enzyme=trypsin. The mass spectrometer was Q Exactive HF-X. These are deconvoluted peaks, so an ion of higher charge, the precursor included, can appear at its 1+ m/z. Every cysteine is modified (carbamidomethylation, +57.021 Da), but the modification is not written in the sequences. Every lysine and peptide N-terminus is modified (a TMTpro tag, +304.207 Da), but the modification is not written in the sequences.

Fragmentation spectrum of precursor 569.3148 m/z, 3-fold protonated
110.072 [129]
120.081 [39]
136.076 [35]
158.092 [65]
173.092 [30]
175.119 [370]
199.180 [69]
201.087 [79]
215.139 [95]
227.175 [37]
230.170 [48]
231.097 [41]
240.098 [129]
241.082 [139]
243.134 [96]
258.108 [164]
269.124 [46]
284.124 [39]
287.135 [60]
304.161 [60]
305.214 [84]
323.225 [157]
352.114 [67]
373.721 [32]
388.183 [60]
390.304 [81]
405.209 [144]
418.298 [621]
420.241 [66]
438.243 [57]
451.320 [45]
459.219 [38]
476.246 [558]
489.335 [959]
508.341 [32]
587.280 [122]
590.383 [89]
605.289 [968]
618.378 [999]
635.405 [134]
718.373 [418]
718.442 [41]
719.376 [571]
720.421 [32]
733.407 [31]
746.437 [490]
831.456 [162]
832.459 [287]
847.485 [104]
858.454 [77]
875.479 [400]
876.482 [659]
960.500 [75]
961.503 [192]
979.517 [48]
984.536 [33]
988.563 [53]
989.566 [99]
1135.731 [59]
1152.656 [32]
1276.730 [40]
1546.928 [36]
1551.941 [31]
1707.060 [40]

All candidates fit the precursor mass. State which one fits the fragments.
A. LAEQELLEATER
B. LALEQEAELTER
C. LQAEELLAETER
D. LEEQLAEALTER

A, sequence LAEQELLEATER.

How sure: firm, 99%
Marked peaks: 175.119 -> y_1 | 304.161 -> y_2 | 405.209 -> y_3 | 476.246 -> y_4 | 605.289 -> y_5 | 718.373 -> y_6 | 831.456 -> y_7 | 960.500 -> y_8 | 418.298 -> b_1 | 489.335 -> b_2 | 618.378 -> b_3 | 746.437 -> b_4 | 875.479 -> b_5 | 988.563 -> b_6 | 158.092 -> y_1-NH3 | 287.135 -> y_2-NH3 | 388.183 -> y_3-NH3 | 459.219 -> y_4-NH3 | 587.280 -> y_5-H2O | 858.454 -> b_5-NH3 | 390.304 -> a_1 | 590.383 -> a_3 | 718.442 -> a_4 | 847.485 -> a_5 | 173.092 -> int(AT) | 199.180 -> int(LL-CO) | 201.087 -> int(AE) | 215.139 -> int(EL-CO) | 227.175 -> int(LL) | 231.097 -> int(TE) | 240.098 -> int(EQ-H2O) | 243.134 -> int(EL) | 258.108 -> int(EQ) | 305.214 -> intact tag